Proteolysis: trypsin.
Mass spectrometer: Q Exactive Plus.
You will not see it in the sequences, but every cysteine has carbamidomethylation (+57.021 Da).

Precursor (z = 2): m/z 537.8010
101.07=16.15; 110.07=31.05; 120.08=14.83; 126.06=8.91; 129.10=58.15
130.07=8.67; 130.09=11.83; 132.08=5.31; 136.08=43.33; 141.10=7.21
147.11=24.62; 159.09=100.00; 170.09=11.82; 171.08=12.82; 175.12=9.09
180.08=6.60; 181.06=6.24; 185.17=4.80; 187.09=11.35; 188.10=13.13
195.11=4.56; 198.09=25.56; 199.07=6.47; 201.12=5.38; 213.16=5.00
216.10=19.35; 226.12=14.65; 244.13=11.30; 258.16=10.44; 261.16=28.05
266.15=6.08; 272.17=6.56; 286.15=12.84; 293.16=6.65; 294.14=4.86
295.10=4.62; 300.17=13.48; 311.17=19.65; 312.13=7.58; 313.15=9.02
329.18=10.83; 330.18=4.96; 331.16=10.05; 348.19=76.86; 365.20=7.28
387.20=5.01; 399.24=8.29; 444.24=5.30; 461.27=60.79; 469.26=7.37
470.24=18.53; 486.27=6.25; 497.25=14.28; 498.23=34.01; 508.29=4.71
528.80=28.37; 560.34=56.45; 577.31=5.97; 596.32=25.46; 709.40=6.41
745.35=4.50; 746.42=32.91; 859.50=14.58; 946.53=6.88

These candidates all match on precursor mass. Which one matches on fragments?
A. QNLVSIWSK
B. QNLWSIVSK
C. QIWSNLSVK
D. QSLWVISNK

It is D, QSLWVISNK.

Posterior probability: 0.99
Assigned peaks: a1 101.07; y1-H2O 129.10; y1-NH3 130.09; y1 147.11; Imm-W 159.09; internal VI-CO 185.17; a2 188.10; b2-H2O 198.09; b2-NH3 199.07; internal SL 201.12; internal VI 213.16; b2 216.10; y2-NH3 244.13; internal WV-CO 258.16; y2 261.16; internal LW-CO 272.17; internal WV 286.15; internal LW 300.17; b3-H2O 311.17; b3 329.18; y3-H2O 330.18; y3-NH3 331.16; y3 348.19; y6-NH3^2 365.20; internal SLW 387.20; internal LWV 399.24; y4-NH3 444.24; y4 461.27; internal SLWV 486.27; b4-H2O 497.25; b4-NH3 498.23; prec-H2O^2 528.80; y5 560.34; b5-H2O 596.32; b6-H2O 709.40; y6 746.42; y7 859.50; y8 946.53